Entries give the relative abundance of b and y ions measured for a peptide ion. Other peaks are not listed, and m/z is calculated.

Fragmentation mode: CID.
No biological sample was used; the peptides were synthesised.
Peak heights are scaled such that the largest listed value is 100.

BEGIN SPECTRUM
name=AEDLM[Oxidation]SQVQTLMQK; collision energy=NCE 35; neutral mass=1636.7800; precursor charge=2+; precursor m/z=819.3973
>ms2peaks
m/z = 275.171; relInt = 11.0; label = y2
m/z = 316.114; relInt = 13.6; label = b3
m/z = 406.212; relInt = 65.6; label = y3
m/z = 424.239; relInt = 0.8; label = y7(2+)
m/z = 429.198; relInt = 9.3; label = b4
m/z = 488.268; relInt = 4.1; label = y8(2+)
m/z = 519.296; relInt = 33.3; label = y4
m/z = 576.233; relInt = 28.8; label = b5
m/z = 605.302; relInt = 7.5; label = y10(2+)
m/z = 620.344; relInt = 78.0; label = y5
m/z = 661.844; relInt = 25.7; label = y11(2+)
m/z = 663.265; relInt = 10.1; label = b6
m/z = 719.357; relInt = 23.6; label = y12(2+)
m/z = 748.402; relInt = 98.7; label = y6
m/z = 783.879; relInt = 5.8; label = y13(2+)
m/z = 791.324; relInt = 31.8; label = b7
m/z = 847.471; relInt = 66.7; label = y7
m/z = 890.392; relInt = 46.0; label = b8
m/z = 975.529; relInt = 23.5; label = y8
m/z = 1018.451; relInt = 35.3; label = b9
m/z = 1062.561; relInt = 100.0; label = y9
m/z = 1119.499; relInt = 20.9; label = b10
m/z = 1209.597; relInt = 49.2; label = y10
m/z = 1232.583; relInt = 43.6; label = b11
m/z = 1322.681; relInt = 3.9; label = y11
m/z = 1363.623; relInt = 23.5; label = b12
m/z = 1437.708; relInt = 3.5; label = y12
m/z = 1491.682; relInt = 17.6; label = b13
END SPECTRUM

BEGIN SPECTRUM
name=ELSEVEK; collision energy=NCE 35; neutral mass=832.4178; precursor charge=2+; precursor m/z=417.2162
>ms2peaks
m/z = 147.113; relInt = 28.5; label = y1
m/z = 243.134; relInt = 6.3; label = b2
m/z = 276.155; relInt = 59.7; label = y2
m/z = 296.153; relInt = 10.7; label = y5(2+)
m/z = 330.166; relInt = 1.0; label = b3
m/z = 375.224; relInt = 100.0; label = y3
m/z = 459.209; relInt = 2.3; label = b4
m/z = 504.266; relInt = 22.1; label = y4
m/z = 558.277; relInt = 1.4; label = b5
m/z = 591.298; relInt = 66.0; label = y5
m/z = 687.320; relInt = 4.2; label = b6
m/z = 704.383; relInt = 0.8; label = y6
END SPECTRUM

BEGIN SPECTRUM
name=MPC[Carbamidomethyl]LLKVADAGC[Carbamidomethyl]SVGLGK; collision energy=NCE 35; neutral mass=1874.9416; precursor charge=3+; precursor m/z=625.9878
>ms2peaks
m/z = 204.134; relInt = 3.6; label = y2
m/z = 229.101; relInt = 2.8; label = b2
m/z = 237.158; relInt = 0.2; label = y5(2+)
m/z = 317.218; relInt = 2.0; label = y3
m/z = 360.689; relInt = 5.6; label = y7(2+)
m/z = 372.201; relInt = 1.4; label = b6(2+)
m/z = 374.240; relInt = 9.7; label = y4
m/z = 389.131; relInt = 7.5; label = b3
m/z = 389.200; relInt = 7.5; label = y8(2+)
m/z = 421.735; relInt = 2.5; label = b7(2+)
m/z = 424.718; relInt = 3.3; label = y9(2+)
m/z = 457.254; relInt = 7.0; label = b8(2+)
m/z = 473.308; relInt = 8.1; label = y5
m/z = 482.232; relInt = 3.7; label = y10(2+)
m/z = 502.215; relInt = 8.8; label = b4
m/z = 514.767; relInt = 14.1; label = b9(2+)
m/z = 517.750; relInt = 3.9; label = y11(2+)
m/z = 550.286; relInt = 36.9; label = b10(2+)
m/z = 560.340; relInt = 20.0; label = y6
m/z = 567.285; relInt = 5.5; label = y12(2+)
m/z = 578.796; relInt = 10.9; label = b11(2+)
m/z = 615.299; relInt = 17.5; label = b5
m/z = 631.332; relInt = 1.8; label = y13(2+)
m/z = 658.812; relInt = 6.0; label = b12(2+)
m/z = 687.874; relInt = 26.9; label = y14(2+)
m/z = 702.328; relInt = 5.5; label = b13(2+)
m/z = 720.371; relInt = 18.4; label = y7
m/z = 743.394; relInt = 11.5; label = b6
m/z = 744.416; relInt = 28.3; label = y15(2+)
m/z = 751.862; relInt = 6.3; label = b14(2+)
m/z = 777.392; relInt = 42.0; label = y8
m/z = 824.431; relInt = 89.4; label = y16(2+)
m/z = 836.915; relInt = 17.6; label = b16(2+)
m/z = 842.463; relInt = 5.1; label = b7
m/z = 848.429; relInt = 26.5; label = y9
m/z = 872.958; relInt = 100.0; label = y17(2+)
m/z = 913.500; relInt = 5.3; label = b8
m/z = 963.456; relInt = 15.4; label = y10
m/z = 1028.527; relInt = 2.9; label = b9
m/z = 1034.494; relInt = 8.7; label = y11
m/z = 1099.564; relInt = 2.6; label = b10
m/z = 1133.562; relInt = 5.2; label = y12
m/z = 1156.585; relInt = 2.0; label = b11
m/z = 1261.657; relInt = 0.3; label = y13
m/z = 1316.616; relInt = 0.4; label = b12
m/z = 1374.741; relInt = 0.2; label = y14
END SPECTRUM

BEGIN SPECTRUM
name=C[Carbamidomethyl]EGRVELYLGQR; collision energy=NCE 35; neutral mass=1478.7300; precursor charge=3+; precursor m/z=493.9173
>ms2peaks
m/z = 152.092; relInt = 1.8; label = y2(2+)
m/z = 175.119; relInt = 9.4; label = y1
m/z = 237.145; relInt = 7.6; label = y4(2+)
m/z = 252.105; relInt = 2.2; label = b4(2+)
m/z = 290.081; relInt = 7.0; label = b2
m/z = 303.178; relInt = 4.5; label = y2
m/z = 318.677; relInt = 10.8; label = y5(2+)
m/z = 347.102; relInt = 1.9; label = b3
m/z = 360.199; relInt = 100.0; label = y3
m/z = 366.161; relInt = 19.6; label = b6(2+)
m/z = 375.219; relInt = 6.1; label = y6(2+)
m/z = 422.703; relInt = 37.5; label = b7(2+)
m/z = 439.740; relInt = 6.4; label = y7(2+)
m/z = 473.283; relInt = 87.5; label = y4
m/z = 489.274; relInt = 23.7; label = y8(2+)
m/z = 503.203; relInt = 12.7; label = b4
m/z = 504.234; relInt = 34.0; label = b8(2+)
m/z = 560.776; relInt = 37.3; label = b9(2+)
m/z = 567.325; relInt = 4.4; label = y9(2+)
m/z = 589.287; relInt = 9.7; label = b10(2+)
m/z = 595.836; relInt = 74.1; label = y10(2+)
m/z = 602.271; relInt = 11.2; label = b5
m/z = 636.346; relInt = 42.9; label = y5
m/z = 653.316; relInt = 8.5; label = b11(2+)
m/z = 660.357; relInt = 10.3; label = y11(2+)
m/z = 731.314; relInt = 11.8; label = b6
m/z = 749.430; relInt = 10.8; label = y6
m/z = 844.398; relInt = 19.4; label = b7
m/z = 878.473; relInt = 2.3; label = y7
m/z = 977.541; relInt = 0.3; label = y8
m/z = 1007.461; relInt = 7.9; label = b8
m/z = 1177.567; relInt = 0.3; label = b10
END SPECTRUM

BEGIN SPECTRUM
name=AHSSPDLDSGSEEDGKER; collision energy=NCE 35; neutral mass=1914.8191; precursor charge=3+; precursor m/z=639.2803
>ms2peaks
m/z = 192.087; relInt = 2.0; label = b4(2+)
m/z = 209.103; relInt = 11.9; label = b2
m/z = 240.614; relInt = 0.2; label = b5(2+)
m/z = 245.143; relInt = 1.6; label = y4(2+)
m/z = 296.135; relInt = 2.5; label = b3
m/z = 298.127; relInt = 0.5; label = b6(2+)
m/z = 302.656; relInt = 1.5; label = y5(2+)
m/z = 304.162; relInt = 2.2; label = y2
m/z = 367.177; relInt = 1.3; label = y6(2+)
m/z = 383.167; relInt = 1.1; label = b4
m/z = 412.183; relInt = 0.4; label = b8(2+)
m/z = 431.699; relInt = 0.6; label = y7(2+)
m/z = 432.257; relInt = 1.3; label = y3
m/z = 455.699; relInt = 0.7; label = b9(2+)
m/z = 475.215; relInt = 1.7; label = y8(2+)
m/z = 480.220; relInt = 0.2; label = b5
m/z = 484.209; relInt = 0.6; label = b10(2+)
m/z = 489.278; relInt = 5.2; label = y4
m/z = 547.241; relInt = 22.2; label = y10(2+)
m/z = 592.247; relInt = 1.3; label = b12(2+)
m/z = 595.247; relInt = 5.9; label = b6
m/z = 604.305; relInt = 8.2; label = y5
m/z = 604.755; relInt = 8.2; label = y11(2+)
m/z = 656.768; relInt = 1.1; label = b13(2+)
m/z = 661.297; relInt = 7.3; label = y12(2+)
m/z = 708.331; relInt = 1.3; label = b7
m/z = 714.281; relInt = 0.1; label = b14(2+)
m/z = 718.810; relInt = 0.9; label = y13(2+)
m/z = 733.348; relInt = 4.0; label = y6
m/z = 742.792; relInt = 0.5; label = b15(2+)
m/z = 767.337; relInt = 22.7; label = y14(2+)
m/z = 810.853; relInt = 54.2; label = y15(2+)
m/z = 823.358; relInt = 6.5; label = b8
m/z = 854.369; relInt = 100.0; label = y16(2+)
m/z = 862.390; relInt = 4.0; label = y7
m/z = 871.361; relInt = 1.9; label = b17(2+)
m/z = 910.390; relInt = 1.0; label = b9
m/z = 949.422; relInt = 2.6; label = y8
m/z = 967.412; relInt = 1.1; label = b10
m/z = 1006.444; relInt = 2.2; label = y9
m/z = 1054.444; relInt = 0.2; label = b11
m/z = 1093.476; relInt = 2.8; label = y10
m/z = 1183.486; relInt = 0.6; label = b12
m/z = 1208.503; relInt = 1.5; label = y11
m/z = 1312.529; relInt = 0.3; label = b13
m/z = 1321.587; relInt = 0.3; label = y12
m/z = 1427.556; relInt = 0.3; label = b14
m/z = 1436.614; relInt = 0.3; label = y13
m/z = 1484.577; relInt = 0.1; label = b15
m/z = 1533.666; relInt = 0.5; label = y14
END SPECTRUM

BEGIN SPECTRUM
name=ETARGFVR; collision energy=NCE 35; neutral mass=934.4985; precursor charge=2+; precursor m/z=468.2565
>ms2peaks
m/z = 175.119; relInt = 29.2; label = y1
m/z = 229.622; relInt = 1.8; label = b4(2+)
m/z = 231.098; relInt = 2.2; label = b2
m/z = 258.132; relInt = 2.7; label = b5(2+)
m/z = 274.187; relInt = 9.0; label = y2
m/z = 302.135; relInt = 1.9; label = b3
m/z = 331.666; relInt = 3.0; label = b6(2+)
m/z = 353.211; relInt = 11.8; label = y6(2+)
m/z = 381.201; relInt = 3.1; label = b7(2+)
m/z = 403.735; relInt = 100.0; label = y7(2+)
m/z = 421.256; relInt = 16.4; label = y3
m/z = 458.236; relInt = 25.9; label = b4
m/z = 478.277; relInt = 39.5; label = y4
m/z = 515.257; relInt = 7.3; label = b5
m/z = 634.378; relInt = 2.7; label = y5
m/z = 662.326; relInt = 8.7; label = b6
m/z = 705.415; relInt = 4.0; label = y6
m/z = 761.394; relInt = 36.6; label = b7
m/z = 806.463; relInt = 3.4; label = y7
END SPECTRUM

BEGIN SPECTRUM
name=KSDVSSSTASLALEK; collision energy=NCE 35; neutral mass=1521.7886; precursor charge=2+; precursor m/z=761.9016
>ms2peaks
m/z = 216.134; relInt = 1.0; label = b2
m/z = 276.155; relInt = 11.8; label = y2
m/z = 331.161; relInt = 10.8; label = b3
m/z = 366.219; relInt = 0.8; label = y7(2+)
m/z = 389.239; relInt = 13.3; label = y3
m/z = 430.230; relInt = 15.5; label = b4
m/z = 460.258; relInt = 19.2; label = y9(2+)
m/z = 460.277; relInt = 19.2; label = y4
m/z = 503.774; relInt = 2.0; label = y10(2+)
m/z = 517.262; relInt = 10.0; label = b5
m/z = 532.267; relInt = 4.2; label = b11(2+)
m/z = 547.290; relInt = 1.8; label = y11(2+)
m/z = 567.786; relInt = 5.0; label = b12(2+)
m/z = 573.361; relInt = 11.5; label = y5
m/z = 604.294; relInt = 7.7; label = b6
m/z = 654.338; relInt = 2.8; label = y13(2+)
m/z = 660.393; relInt = 20.3; label = y6
m/z = 691.326; relInt = 8.0; label = b7
m/z = 697.854; relInt = 4.6; label = y14(2+)
m/z = 731.430; relInt = 40.8; label = y7
m/z = 792.373; relInt = 10.2; label = b8
m/z = 832.477; relInt = 21.0; label = y8
m/z = 863.411; relInt = 13.8; label = b9
m/z = 919.509; relInt = 25.2; label = y9
m/z = 950.443; relInt = 9.4; label = b10
m/z = 1006.542; relInt = 48.0; label = y10
m/z = 1063.527; relInt = 14.8; label = b11
m/z = 1093.573; relInt = 100.0; label = y11
m/z = 1134.564; relInt = 25.7; label = b12
m/z = 1192.642; relInt = 26.5; label = y12
m/z = 1247.648; relInt = 24.7; label = b13
m/z = 1307.669; relInt = 25.9; label = y13
m/z = 1376.690; relInt = 29.4; label = b14
m/z = 1394.701; relInt = 47.5; label = y14
END SPECTRUM

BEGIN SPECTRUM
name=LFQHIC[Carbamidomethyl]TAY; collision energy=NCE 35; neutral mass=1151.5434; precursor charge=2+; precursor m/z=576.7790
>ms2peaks
m/z = 182.081; relInt = 28.6; label = y1
m/z = 253.118; relInt = 10.8; label = y2
m/z = 261.160; relInt = 3.7; label = b2
m/z = 320.184; relInt = 1.0; label = b5(2+)
m/z = 354.166; relInt = 9.1; label = y3
m/z = 389.218; relInt = 1.9; label = b3
m/z = 400.200; relInt = 1.8; label = b6(2+)
m/z = 450.723; relInt = 9.7; label = b7(2+)
m/z = 486.242; relInt = 100.0; label = b8(2+)
m/z = 514.197; relInt = 16.1; label = y4
m/z = 520.237; relInt = 11.6; label = y8(2+)
m/z = 526.277; relInt = 9.3; label = b4
m/z = 627.281; relInt = 8.1; label = y5
m/z = 639.361; relInt = 21.7; label = b5
m/z = 764.340; relInt = 18.8; label = y6
m/z = 799.392; relInt = 24.4; label = b6
m/z = 892.398; relInt = 10.0; label = y7
m/z = 900.440; relInt = 21.9; label = b7
m/z = 971.477; relInt = 65.2; label = b8
m/z = 1039.467; relInt = 1.8; label = y8
END SPECTRUM

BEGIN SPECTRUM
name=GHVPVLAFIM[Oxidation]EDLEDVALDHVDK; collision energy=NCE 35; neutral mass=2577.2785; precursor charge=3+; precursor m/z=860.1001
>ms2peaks
m/z = 262.140; relInt = 0.3; label = y2
m/z = 294.156; relInt = 7.6; label = b3
m/z = 307.151; relInt = 0.1; label = y5(2+)
m/z = 361.208; relInt = 0.4; label = y3
m/z = 399.211; relInt = 0.2; label = y7(2+)
m/z = 448.745; relInt = 0.4; label = y8(2+)
m/z = 467.779; relInt = 0.3; label = b9(2+)
m/z = 490.277; relInt = 0.4; label = b5
m/z = 498.267; relInt = 1.3; label = y4
m/z = 506.259; relInt = 0.3; label = y9(2+)
m/z = 541.297; relInt = 0.3; label = b10(2+)
m/z = 570.780; relInt = 0.7; label = y10(2+)
m/z = 603.361; relInt = 1.1; label = b6
m/z = 605.818; relInt = 0.4; label = b11(2+)
m/z = 613.294; relInt = 2.6; label = y5
m/z = 627.322; relInt = 0.6; label = y11(2+)
m/z = 663.332; relInt = 0.7; label = b12(2+)
m/z = 674.398; relInt = 1.7; label = b7
m/z = 726.378; relInt = 2.8; label = y6
m/z = 749.357; relInt = 1.3; label = y13(2+)
m/z = 797.415; relInt = 4.9; label = y7
m/z = 821.467; relInt = 1.2; label = b8
m/z = 822.875; relInt = 1.7; label = y14(2+)
m/z = 841.908; relInt = 6.1; label = b15(2+)
m/z = 879.417; relInt = 0.8; label = y15(2+)
m/z = 891.443; relInt = 1.4; label = b16(2+)
m/z = 896.484; relInt = 2.3; label = y8
m/z = 926.961; relInt = 0.9; label = b17(2+)
m/z = 934.551; relInt = 1.3; label = b9
m/z = 952.951; relInt = 2.6; label = y16(2+)
m/z = 983.503; relInt = 0.4; label = b18(2+)
m/z = 988.469; relInt = 2.9; label = y17(2+)
m/z = 1011.511; relInt = 1.8; label = y9
m/z = 1041.017; relInt = 0.9; label = b19(2+)
m/z = 1045.012; relInt = 1.8; label = y18(2+)
m/z = 1081.586; relInt = 0.9; label = b10
m/z = 1094.546; relInt = 1.1; label = y19(2+)
m/z = 1109.546; relInt = 1.6; label = b20(2+)
m/z = 1140.553; relInt = 1.8; label = y10
m/z = 1143.072; relInt = 100.0; label = y20(2+)
m/z = 1159.080; relInt = 1.8; label = b21(2+)
m/z = 1192.606; relInt = 14.3; label = y21(2+)
m/z = 1210.629; relInt = 0.4; label = b11
m/z = 1216.594; relInt = 2.0; label = b22(2+)
m/z = 1253.637; relInt = 1.4; label = y11
m/z = 1325.656; relInt = 0.8; label = b12
m/z = 1368.664; relInt = 0.6; label = y12
m/z = 1438.740; relInt = 0.2; label = b13
m/z = 1497.707; relInt = 0.5; label = y13
m/z = 1567.782; relInt = 0.1; label = b14
m/z = 1644.742; relInt = 0.5; label = y14
m/z = 1682.809; relInt = 0.4; label = b15
m/z = 1757.826; relInt = 0.1; label = y15
m/z = 1781.878; relInt = 0.1; label = b16
m/z = 1904.895; relInt = 0.3; label = y16
m/z = 1975.932; relInt = 0.1; label = y17
END SPECTRUM

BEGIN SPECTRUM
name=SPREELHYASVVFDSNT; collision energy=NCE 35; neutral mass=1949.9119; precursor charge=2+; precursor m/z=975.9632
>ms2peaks
m/z = 321.140; relInt = 0.9; label = y3
m/z = 341.193; relInt = 0.7; label = b3
m/z = 436.167; relInt = 1.4; label = y4
m/z = 470.236; relInt = 2.8; label = b4
m/z = 506.746; relInt = 3.3; label = b8(2+)
m/z = 542.265; relInt = 10.2; label = b9(2+)
m/z = 583.236; relInt = 11.1; label = y5
m/z = 585.781; relInt = 8.4; label = b10(2+)
m/z = 599.278; relInt = 15.0; label = b5
m/z = 620.286; relInt = 1.2; label = y11(2+)
m/z = 635.315; relInt = 10.9; label = b11(2+)
m/z = 676.828; relInt = 1.2; label = y12(2+)
m/z = 682.304; relInt = 12.3; label = y6
m/z = 684.849; relInt = 24.2; label = b12(2+)
m/z = 712.362; relInt = 21.2; label = b6
m/z = 741.349; relInt = 3.1; label = y13(2+)
m/z = 758.383; relInt = 17.3; label = b13(2+)
m/z = 781.373; relInt = 3.2; label = y7
m/z = 815.897; relInt = 100.0; label = b14(2+)
m/z = 849.421; relInt = 43.2; label = b7
m/z = 859.413; relInt = 23.9; label = b15(2+)
m/z = 868.405; relInt = 7.3; label = y8
m/z = 883.921; relInt = 8.8; label = y15(2+)
m/z = 916.434; relInt = 74.0; label = b16(2+)
m/z = 932.447; relInt = 4.0; label = y16(2+)
m/z = 939.442; relInt = 13.6; label = y9
m/z = 1012.485; relInt = 42.2; label = b8
m/z = 1083.522; relInt = 41.1; label = b9
m/z = 1102.505; relInt = 10.6; label = y10
m/z = 1170.554; relInt = 10.6; label = b10
m/z = 1239.564; relInt = 17.1; label = y11
m/z = 1269.622; relInt = 56.0; label = b11
m/z = 1352.648; relInt = 6.9; label = y12
m/z = 1368.691; relInt = 55.8; label = b12
m/z = 1481.691; relInt = 1.1; label = y13
m/z = 1515.759; relInt = 6.8; label = b13
m/z = 1610.733; relInt = 1.6; label = y14
m/z = 1630.786; relInt = 3.3; label = b14
m/z = 1717.818; relInt = 0.4; label = b15
m/z = 1766.834; relInt = 0.3; label = y15
m/z = 1863.887; relInt = 0.1; label = y16
END SPECTRUM